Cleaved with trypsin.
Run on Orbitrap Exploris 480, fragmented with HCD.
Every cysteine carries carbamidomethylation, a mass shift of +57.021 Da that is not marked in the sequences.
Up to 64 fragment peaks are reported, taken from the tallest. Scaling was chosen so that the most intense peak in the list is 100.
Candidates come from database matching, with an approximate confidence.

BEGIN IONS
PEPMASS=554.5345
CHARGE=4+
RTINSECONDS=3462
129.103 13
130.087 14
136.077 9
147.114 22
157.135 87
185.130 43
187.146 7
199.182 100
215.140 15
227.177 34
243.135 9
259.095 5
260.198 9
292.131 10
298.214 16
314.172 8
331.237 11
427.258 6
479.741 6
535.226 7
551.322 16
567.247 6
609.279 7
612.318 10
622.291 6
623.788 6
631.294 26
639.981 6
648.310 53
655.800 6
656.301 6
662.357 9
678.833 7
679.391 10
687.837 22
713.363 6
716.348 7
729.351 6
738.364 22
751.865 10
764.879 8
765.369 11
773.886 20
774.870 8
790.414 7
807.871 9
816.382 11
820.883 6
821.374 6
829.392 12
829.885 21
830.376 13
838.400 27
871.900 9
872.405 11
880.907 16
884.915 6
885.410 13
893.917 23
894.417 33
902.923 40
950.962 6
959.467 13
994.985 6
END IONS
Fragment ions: 199.182 = a2, 157.135 = internal-LA-CO, 185.130 = internal-LA, 902.923 = y16^2, 227.177 = b2, 894.417 = y16-NH3^2, 838.400 = y15^2, 631.294 = y11^2, 893.917 = y16-H2O^2, 738.364 = y13^2, 147.114 = y1, 687.837 = y12^2, 829.885 = y15-NH3^2, 773.886 = y14^2, 298.214 = b3, 551.322 = y5, 215.140 = internal-TL, 130.087 = y1-NH3, 129.103 = y1-H2O, 959.467 = y17^2, 829.392 = y15-H2O^2, 765.369 = y14-NH3^2, 331.237 = y3, 292.131 = internal-GYA, 260.198 = y2, 243.135 = internal-LE, 136.077 = imm Y, 662.357 = y6-NH3, 314.172 = internal-ALE, 764.879 = y14-H2O^2, 187.146 = internal-TL-CO, 678.833 = y12-H2O^2, 790.414 = y7-NH3, 729.351 = y13-H2O^2, 994.985 = y18^2, 427.258 = internal-LALE, 622.291 = y11-H2O^2, 259.095 = internal-EE
Top candidate: LLALEEATLSTDLQQGYALK, carrying a calcium ion in place of two protons (+37.947 Da) at an undetermined site
Conf.: good, 90%